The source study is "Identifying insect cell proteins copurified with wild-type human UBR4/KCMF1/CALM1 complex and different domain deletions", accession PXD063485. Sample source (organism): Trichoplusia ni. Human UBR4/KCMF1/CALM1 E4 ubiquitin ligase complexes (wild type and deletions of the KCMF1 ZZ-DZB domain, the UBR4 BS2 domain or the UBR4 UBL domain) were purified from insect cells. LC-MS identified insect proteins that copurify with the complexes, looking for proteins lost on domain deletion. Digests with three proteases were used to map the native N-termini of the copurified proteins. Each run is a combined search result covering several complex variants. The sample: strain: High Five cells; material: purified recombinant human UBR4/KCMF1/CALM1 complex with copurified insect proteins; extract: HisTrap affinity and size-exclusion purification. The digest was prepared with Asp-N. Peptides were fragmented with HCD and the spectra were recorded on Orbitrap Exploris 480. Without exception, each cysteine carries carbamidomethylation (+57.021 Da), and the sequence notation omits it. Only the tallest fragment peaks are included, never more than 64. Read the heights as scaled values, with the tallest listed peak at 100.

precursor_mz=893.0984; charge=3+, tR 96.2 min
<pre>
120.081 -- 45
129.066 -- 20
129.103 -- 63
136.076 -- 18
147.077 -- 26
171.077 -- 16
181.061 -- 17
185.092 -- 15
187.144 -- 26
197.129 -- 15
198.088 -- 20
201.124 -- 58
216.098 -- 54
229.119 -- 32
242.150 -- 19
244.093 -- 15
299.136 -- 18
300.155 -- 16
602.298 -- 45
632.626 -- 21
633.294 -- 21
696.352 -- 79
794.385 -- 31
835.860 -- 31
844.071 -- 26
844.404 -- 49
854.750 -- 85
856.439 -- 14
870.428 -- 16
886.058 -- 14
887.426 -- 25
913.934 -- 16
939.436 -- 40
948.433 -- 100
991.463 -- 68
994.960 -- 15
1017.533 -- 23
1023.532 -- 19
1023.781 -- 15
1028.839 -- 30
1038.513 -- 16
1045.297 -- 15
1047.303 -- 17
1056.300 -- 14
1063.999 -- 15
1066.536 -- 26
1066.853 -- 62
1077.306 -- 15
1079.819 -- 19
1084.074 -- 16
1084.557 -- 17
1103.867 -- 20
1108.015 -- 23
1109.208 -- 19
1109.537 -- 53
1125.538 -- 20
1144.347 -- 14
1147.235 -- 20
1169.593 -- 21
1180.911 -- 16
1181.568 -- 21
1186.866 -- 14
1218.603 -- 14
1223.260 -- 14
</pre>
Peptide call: DIAFSRAGGGRDMFASVGADGSVRMF (90%)
Modified residues: none
Calculated mass: 2676.2537 Da
Error: +7.3 ppm
Share of listed intensity explained: 32%
Cleavages seen: 8 of 25
Protein match: DDB1- and CUL4-associated factor 7 (LOC113497522, A0A7E5VX35)
Residues: 192-217
Order taken from the database: F4-D12, M13-A15, G18-D20, G21-F26
Assigned peaks:
mz,ion
120.08,immonium F
201.12,a(2)
229.12,b(2)
244.09,int GAD
300.16,b(3)
602.30,b(12)++
696.35,y(6)
854.75,y(25)+++
887.43,precursor-NH3+++
939.44,y(9)
991.46,b(20)++
1038.51,y(10)
1064.00,y(21)-NH3++
1125.54,y(11)